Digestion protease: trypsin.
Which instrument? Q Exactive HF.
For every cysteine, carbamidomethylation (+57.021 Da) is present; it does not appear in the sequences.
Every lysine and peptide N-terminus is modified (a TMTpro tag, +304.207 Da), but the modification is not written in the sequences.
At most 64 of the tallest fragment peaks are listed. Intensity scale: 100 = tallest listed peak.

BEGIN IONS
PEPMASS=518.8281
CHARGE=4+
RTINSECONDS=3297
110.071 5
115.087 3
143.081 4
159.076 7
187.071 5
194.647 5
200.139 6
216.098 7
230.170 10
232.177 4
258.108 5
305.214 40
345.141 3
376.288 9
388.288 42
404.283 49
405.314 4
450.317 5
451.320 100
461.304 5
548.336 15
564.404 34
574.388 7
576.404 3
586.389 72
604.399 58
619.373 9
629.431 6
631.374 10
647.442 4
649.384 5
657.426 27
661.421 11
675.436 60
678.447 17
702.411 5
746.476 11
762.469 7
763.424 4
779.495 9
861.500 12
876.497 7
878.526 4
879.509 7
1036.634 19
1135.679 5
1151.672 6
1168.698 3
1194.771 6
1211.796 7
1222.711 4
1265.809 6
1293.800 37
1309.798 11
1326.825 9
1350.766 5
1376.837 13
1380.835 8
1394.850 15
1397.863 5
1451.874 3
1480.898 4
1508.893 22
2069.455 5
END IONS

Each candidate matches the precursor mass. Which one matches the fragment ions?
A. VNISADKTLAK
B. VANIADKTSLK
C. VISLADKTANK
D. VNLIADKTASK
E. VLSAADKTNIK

E: VLSAADKTNIK. Matched b and y ion counts: 2 for A, 4 for B, 3 for C, 2 for D and 15 for E.

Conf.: 0.99
Peak labels: [(115.087, "int. AA-CO"), (143.081, "int. AA"), (159.076, "int. SA"), (187.071, "int. AD"), (216.098, "int. TN"), (258.108, "int. AAD"), (305.214, "tag ion"), (345.141, "int. SAAD"), (376.288, "a1"), (404.283, "b1"), (451.320, "y1"), (548.336, "int. DK"), (564.404, "y2"), (576.404, "a3"), (586.389, "b3-H2O"), (604.399, "b3"), (619.373, "int. ADK"), (631.374, "int. DKT-H2O"), (647.442, "a4"), (649.384, "int. DKT"), (657.426, "b4-H2O"), (661.421, "y3-NH3"), (675.436, "b4"), (678.447, "y3"), (746.476, "b5"), (762.469, "y4-NH3"), (763.424, "int. DKTN"), (779.495, "y4"), (861.500, "b6"), (1194.771, "y5-NH3"), (1211.796, "y5"), (1265.809, "a7"), (1293.800, "b7"), (1309.798, "y6-NH3"), (1326.825, "y6"), (1376.837, "b8-H2O"), (1380.835, "y7-NH3"), (1394.850, "b8"), (1397.863, "y7"), (1451.874, "y8-NH3"), (1480.898, "a9"), (1508.893, "b9")]